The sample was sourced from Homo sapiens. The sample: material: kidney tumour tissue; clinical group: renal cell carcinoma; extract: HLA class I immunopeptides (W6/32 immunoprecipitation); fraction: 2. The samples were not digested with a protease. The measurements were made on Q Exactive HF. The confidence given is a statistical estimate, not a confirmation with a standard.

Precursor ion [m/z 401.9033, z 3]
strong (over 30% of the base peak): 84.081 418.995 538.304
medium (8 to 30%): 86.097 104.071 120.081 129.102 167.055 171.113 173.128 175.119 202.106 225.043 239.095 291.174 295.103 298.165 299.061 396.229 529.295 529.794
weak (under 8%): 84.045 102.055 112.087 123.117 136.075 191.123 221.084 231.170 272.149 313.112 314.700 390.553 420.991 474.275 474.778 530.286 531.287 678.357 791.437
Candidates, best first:
1. KQRLFENLR - 99%
Modified residues: none
Mass error: -0.3 ppm
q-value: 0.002
Observed mass: 1202.688 Da
Ions assigned: 84.045 immonium E-H2O | 84.081 immonium K-NH3 | 86.097 immonium L/I | 102.055 immonium E | 112.087 immonium R-NH3 | 120.081 b2-H2O^2+ | 175.119 y1 | 474.275 y7^2+ | 474.778 y7^2+ iso1 | 529.295 y8-H2O^2+ | 529.794 y8-NH3^2+ | 531.287 y4 | 538.304 y8^2+ | 678.357 y5 | 791.437 y6